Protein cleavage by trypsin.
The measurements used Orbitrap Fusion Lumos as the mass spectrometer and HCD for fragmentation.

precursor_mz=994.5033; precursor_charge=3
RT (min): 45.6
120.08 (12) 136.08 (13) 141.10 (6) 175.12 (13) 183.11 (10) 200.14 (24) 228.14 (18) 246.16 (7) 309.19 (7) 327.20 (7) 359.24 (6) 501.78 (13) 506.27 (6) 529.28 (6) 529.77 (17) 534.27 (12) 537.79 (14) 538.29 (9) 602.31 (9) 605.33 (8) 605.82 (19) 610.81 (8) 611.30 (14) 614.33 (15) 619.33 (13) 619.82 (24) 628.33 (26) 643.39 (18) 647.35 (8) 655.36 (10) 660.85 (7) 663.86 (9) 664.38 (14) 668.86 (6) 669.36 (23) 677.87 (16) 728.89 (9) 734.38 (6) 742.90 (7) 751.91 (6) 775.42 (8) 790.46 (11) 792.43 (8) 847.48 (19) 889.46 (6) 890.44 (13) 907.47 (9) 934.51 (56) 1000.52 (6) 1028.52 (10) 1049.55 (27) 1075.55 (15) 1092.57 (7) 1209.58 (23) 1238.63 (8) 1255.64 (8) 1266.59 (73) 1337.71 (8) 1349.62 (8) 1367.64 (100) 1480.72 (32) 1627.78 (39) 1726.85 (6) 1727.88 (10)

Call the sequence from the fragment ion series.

At charge 3+, a precursor m/z of 994.5033 gives a neutral mass of 2980.488 Da.

Starting from water plus a proton (19.018), the y series reads from the C-terminus:
y1 175.12: +156.10 = R
y2 246.16: +71.04 = A
y3 359.24: +113.08 = L/I
y? 643.39: +284.15 = a gap that could be Q + R
y? 790.46: +147.07 = F
y? 847.48: +57.02 = G
y? 934.51: +87.03 = S
y? 1049.55: +115.04 = D
y? 1209.58: +160.03 = C(+57.02)
y? 1266.59: +57.01 = G
y? 1367.64: +101.05 = T
y? 1480.72: +113.08 = L/I
y? 1627.78: +147.06 = F
y? 1726.85: +99.07 = V
The gap from the last y ion to the whole peptide (MH+) is 1254.65, which corresponds to a gap (residues unknown)

b ladder as read from the N-terminus, with a proton (1.007) as the base:
b2 228.14: +227.13 = a gap that could be A + R, or L/I + N, or Q + V
b3 327.20: +99.06 = V
b? 664.38: +337.18 = a gap (residues unknown)
b? 792.43: +128.05 = Q
b? 907.47: +115.04 = D
b? 1255.64: +348.17 = a gap (residues unknown)

So far the sequence reads [227.13 Da]V[337.18 Da]QD[348.17 Da]VFLTGC[Carbamidomethyl]DSGF[284.15 Da]LAR, with masses in place of the unread parts. Each L may be isoleucine.

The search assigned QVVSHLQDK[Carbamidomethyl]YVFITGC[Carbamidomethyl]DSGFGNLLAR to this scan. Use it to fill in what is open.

227.13: QV, 227.127 by calculation
337.18: SHL, 337.175 by calculation
348.17: K[Carbamidomethyl]Y, 348.180 by calculation
284.15: GNL, 284.148 by calculation
Its calculated mass is 2980.487 Da, and the precursor gives 2980.488.

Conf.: very likely
Fragment ions: 175.12 y1, 246.16 y2, 359.24 y3, 643.39 y6, 790.46 y7, 847.48 y8, 934.51 y9, 1049.55 y10, 1209.58 y11, 1266.59 y12, 1367.64 y13, 1480.72 y14, 1627.78 y15, 1726.85 y16, 228.14 b2, 327.20 b3, 664.38 b6, 792.43 b7, 907.47 b8, 1092.57 b9, 1255.64 b10, 628.33 b10^2, 677.87 b11^2, 1349.62 y13-H2O, 309.19 b3-H2O, 534.27 b5-NH3, 647.35 b6-NH3, 775.42 b7-NH3, 889.46 b8-H2O, 890.44 b8-NH3, 1075.55 b9-NH3, 537.79 b9-H2O^2, 538.29 b9-NH3^2, 1238.63 b10-NH3, 619.82 b10-NH3^2, 1337.71 b11-NH3, 668.86 b11-H2O^2, 669.36 b11-NH3^2, 200.14 a2, 120.08 imm. F, 136.08 imm. Y